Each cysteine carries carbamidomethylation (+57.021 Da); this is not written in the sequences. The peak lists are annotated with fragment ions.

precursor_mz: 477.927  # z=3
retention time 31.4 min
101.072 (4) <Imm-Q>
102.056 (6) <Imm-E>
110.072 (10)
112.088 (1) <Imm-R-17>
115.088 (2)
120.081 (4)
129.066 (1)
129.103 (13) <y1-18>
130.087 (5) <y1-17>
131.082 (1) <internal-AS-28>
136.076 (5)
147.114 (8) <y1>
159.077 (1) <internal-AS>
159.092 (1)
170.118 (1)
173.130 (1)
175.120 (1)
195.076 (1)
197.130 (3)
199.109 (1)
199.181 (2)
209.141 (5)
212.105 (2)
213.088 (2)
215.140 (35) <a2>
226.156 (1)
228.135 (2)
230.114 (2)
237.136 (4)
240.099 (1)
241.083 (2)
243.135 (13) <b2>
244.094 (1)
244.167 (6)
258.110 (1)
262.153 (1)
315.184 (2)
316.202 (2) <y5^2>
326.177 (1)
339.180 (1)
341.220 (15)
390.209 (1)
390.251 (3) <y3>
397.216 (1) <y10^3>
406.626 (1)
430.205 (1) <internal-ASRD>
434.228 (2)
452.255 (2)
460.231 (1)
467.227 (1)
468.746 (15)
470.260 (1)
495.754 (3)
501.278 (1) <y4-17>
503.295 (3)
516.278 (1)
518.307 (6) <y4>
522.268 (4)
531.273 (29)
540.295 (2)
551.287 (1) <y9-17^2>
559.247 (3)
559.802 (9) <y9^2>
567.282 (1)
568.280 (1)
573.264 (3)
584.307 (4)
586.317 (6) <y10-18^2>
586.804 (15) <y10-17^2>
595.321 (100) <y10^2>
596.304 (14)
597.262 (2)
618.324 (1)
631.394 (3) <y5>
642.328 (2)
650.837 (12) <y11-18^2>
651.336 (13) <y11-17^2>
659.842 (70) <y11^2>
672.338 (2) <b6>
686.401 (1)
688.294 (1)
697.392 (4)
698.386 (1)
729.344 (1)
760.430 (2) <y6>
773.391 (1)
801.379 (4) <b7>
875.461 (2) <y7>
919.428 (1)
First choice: LEASRDELQSRK (confident, 99%)
PTMs: none
Calculated mass: 1430.7478 Da
Backbone bonds with an ion: 9 of 11
Organism: Homo sapiens
Observed mass: 1430.759 Da

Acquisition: Taxonomy: Homo sapiens. The sample: method: Q Exactive, LC-MS/MS. enzyme=trypsin. MS2 fragmentation method: HCD.